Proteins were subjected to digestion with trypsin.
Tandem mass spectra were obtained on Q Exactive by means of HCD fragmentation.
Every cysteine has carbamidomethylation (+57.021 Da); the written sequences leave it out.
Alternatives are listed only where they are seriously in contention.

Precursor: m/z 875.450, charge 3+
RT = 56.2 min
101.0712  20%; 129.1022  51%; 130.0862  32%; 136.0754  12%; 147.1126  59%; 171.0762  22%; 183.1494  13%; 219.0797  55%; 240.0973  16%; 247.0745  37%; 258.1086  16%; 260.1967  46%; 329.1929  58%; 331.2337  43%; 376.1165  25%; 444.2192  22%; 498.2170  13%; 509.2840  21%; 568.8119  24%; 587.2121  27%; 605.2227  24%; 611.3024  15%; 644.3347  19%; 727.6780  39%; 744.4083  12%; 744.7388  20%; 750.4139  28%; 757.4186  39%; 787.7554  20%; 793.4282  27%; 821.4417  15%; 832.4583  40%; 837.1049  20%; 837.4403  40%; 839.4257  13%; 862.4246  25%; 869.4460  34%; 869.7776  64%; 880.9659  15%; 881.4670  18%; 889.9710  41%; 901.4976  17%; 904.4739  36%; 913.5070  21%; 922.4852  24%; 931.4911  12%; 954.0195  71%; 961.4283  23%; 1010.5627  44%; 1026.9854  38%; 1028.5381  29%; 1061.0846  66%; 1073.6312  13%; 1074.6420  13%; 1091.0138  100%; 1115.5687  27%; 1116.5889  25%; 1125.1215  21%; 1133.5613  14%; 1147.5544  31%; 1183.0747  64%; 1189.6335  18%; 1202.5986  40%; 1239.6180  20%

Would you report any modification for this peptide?
Yes; deamidation on N1.

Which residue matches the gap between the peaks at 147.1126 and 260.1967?
Observed difference: 113.0841. Matching residue: leucine or isoleucine (L/I). Residue mass: 113.0841.

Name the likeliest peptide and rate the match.
N(+0.98)MEQTIKDLQHRLDEAEQIALK [high, 95%]

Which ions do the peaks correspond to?
147.11 is y1, 260.20 is y2, 331.23 is y3, 901.50 is y8, 832.46 is y14²⁺, 889.97 is y15²⁺, 954.02 is y16²⁺, 1010.56 is y17²⁺, 1061.08 is y18²⁺, 1125.12 is y19²⁺, 750.41 is y19³⁺, 1189.63 is y20²⁺, 793.43 is y20³⁺, 837.10 is y21³⁺, 247.07 is b2, 376.12 is b3, 605.22 is b5, 961.43 is b8, 862.42 is b14²⁺, 1026.99 is b17²⁺, 1091.01 is b18²⁺, 1147.55 is b19²⁺, 1183.07 is b20²⁺, 1239.62 is b21²⁺, 129.10 is y1-H2O, 130.09 is y1-NH3, 880.97 is y15-H2O²⁺, 881.47 is y15-NH3²⁺, 587.21 is b5-H2O, 219.08 is a2, 869.45 is precursor-H2O³⁺, 869.78 is precursor-NH3³⁺, 240.10 is int. EQ-H2O, 258.11 is int. EQ, 101.07 is Q immonium, 837.44 is y21³⁺ iso1